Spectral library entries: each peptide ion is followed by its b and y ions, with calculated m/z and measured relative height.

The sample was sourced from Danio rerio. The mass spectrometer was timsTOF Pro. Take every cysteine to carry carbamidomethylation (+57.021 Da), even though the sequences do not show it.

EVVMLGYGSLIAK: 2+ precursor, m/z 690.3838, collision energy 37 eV
229.118		17 = b2+
328.187		32 = b3+
331.234		28 = y3+
444.318		20 = y4+
459.227		19 = b4+
531.350		30 = y5+
572.311		14 = b5+
588.372		32 = y6+
751.435		15 = y7+
808.456		100 = y8+
921.540		20 = y9+
1052.581		21 = y10+
1151.649		31 = y11+

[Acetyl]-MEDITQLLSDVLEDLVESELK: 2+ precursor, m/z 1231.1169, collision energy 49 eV
418.128		61 = b3+
476.271		27 = y4+
531.212		56 = b4+
605.314		41 = y5+
632.260		14 = b5+
704.383		100 = y6+
760.318		41 = b6+
873.402		48 = b7+
932.494		41 = y8+
1061.536		16 = y9+
1174.620		12 = y10+
1188.545		41 = b10+
1273.689		11 = y11+
1287.614		31 = b11+
1475.748		26 = y13+

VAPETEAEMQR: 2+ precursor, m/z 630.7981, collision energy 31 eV
303.178		7 = y2+
397.208		14 = b4+
434.218		32 = y3+
498.256		15 = b5+
563.261		41 = y4+
627.298		5 = b6+
634.298		100 = y5+
698.336		15 = b7+
763.340		55 = y6+
864.388		89 = y7+
993.431		45 = y8+
1090.483		25 = y9+

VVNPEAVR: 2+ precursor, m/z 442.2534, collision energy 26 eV
274.187		32 = y2+
313.187		18 = b3+
345.224		37 = y3+
474.267		33 = y4+
571.320		100 = y5+
610.320		16 = b6+
685.363		35 = y6+
784.431		7 = y7+

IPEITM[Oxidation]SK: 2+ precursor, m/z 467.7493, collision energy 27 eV
211.144		3 = b2+
234.145		6 = y2+
340.187		7 = b3+
381.180		18 = y3+
453.271		2 = b4+
482.228		65 = y4+
554.318		4 = b5+
595.312		100 = y5+
701.354		2 = b6+
724.355		99 = y6+
788.386		2 = b7+
821.407		57 = y7+

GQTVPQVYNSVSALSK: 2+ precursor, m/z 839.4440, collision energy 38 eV
186.087		11 = b2+
234.145		55 = y2+
287.135		71 = b3+
347.229		10 = y3+
386.203		100 = b4+
418.266		25 = y4+
483.256		30 = b5+
505.298		44 = y5+
604.366		19 = y6+
611.315		45 = b6+
691.398		24 = y7+
710.383		23 = b7+
805.441		35 = y8+
873.446		12 = b8+
968.505		35 = y9+
1067.573		24 = y10+
1292.684		30 = y12+

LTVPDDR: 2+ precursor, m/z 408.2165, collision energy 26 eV
215.139		31 = b2+
290.146		100 = y2+
314.207		7 = b3+
405.173		48 = y3+
502.226		64 = y4+
601.294		68 = y5+
702.342		19 = y6+

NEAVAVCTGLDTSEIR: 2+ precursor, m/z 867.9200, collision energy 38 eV
244.093		25 = b2+
288.203		8 = y2+
315.130		100 = b3+
414.198		17 = b4+
417.246		10 = y3+
485.235		23 = b5+
504.278		11 = y4+
584.304		3 = b6+
605.325		14 = y5+
720.352		15 = y6+
744.334		12 = b7+
833.436		3 = y7+
890.458		15 = y8+
991.505		13 = y9+
1015.488		8 = b10+
1151.536		7 = y10+
1250.604		5 = y11+
1321.642		10 = y12+

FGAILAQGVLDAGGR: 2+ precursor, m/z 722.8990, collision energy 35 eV
276.134		39 = b3+
289.162		100 = y3+
360.199		83 = y4+
389.218		84 = b4+
475.226		10 = y5+
502.302		27 = b5+
573.340		11 = b6+
588.310		53 = y6+
687.378		22 = y7+
744.400		60 = y8+
758.420		24 = b8+
857.488		12 = b9+
872.458		27 = y9+
943.496		59 = y10+
1056.580		35 = y11+
1169.664		71 = y12+
1297.722		38 = y14+

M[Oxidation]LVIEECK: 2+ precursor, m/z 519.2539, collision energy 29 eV
261.127		94 = b2+
307.143		100 = y2+
360.195		86 = b3+
436.186		24 = y3+
473.279		94 = b4+
565.229		98 = y4+
678.313		70 = y5+
777.381		90 = y6+
890.465		18 = y7+
891.395		62 = b7+